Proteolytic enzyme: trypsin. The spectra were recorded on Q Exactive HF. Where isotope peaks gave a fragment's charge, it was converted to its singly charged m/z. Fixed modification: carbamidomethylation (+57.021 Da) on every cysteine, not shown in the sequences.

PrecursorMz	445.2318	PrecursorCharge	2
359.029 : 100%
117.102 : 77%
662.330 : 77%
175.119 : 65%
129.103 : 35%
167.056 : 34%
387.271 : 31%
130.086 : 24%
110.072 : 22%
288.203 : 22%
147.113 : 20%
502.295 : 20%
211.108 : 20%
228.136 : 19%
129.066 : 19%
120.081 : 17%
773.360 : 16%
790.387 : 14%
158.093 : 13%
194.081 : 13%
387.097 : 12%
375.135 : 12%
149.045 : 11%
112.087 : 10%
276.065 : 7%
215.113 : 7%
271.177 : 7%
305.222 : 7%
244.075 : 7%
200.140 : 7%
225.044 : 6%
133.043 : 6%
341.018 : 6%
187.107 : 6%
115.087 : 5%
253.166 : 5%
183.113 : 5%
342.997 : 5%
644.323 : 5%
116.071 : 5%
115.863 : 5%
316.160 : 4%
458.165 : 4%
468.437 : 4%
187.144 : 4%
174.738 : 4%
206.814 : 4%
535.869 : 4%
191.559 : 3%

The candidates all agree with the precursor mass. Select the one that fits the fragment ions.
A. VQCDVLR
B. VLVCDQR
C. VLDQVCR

A fits best. Count of matched b and y ions: 7 for A, 2 for B and 2 for C.

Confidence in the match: firm, 99%
Peaks accounted for: 112.087 (imm. R-17); 133.043 (imm. C(cam)); 158.093 (y1-17); 175.119 (y1); 200.140 (a2); 211.108 (b2-17); 228.136 (b2); 271.177 (y2-17); 288.203 (y2); 375.135 (int. CDV); 387.271 (y3); 502.295 (y4); 644.323 (y5-18); 662.330 (y5); 773.360 (y6-17); 790.387 (y6)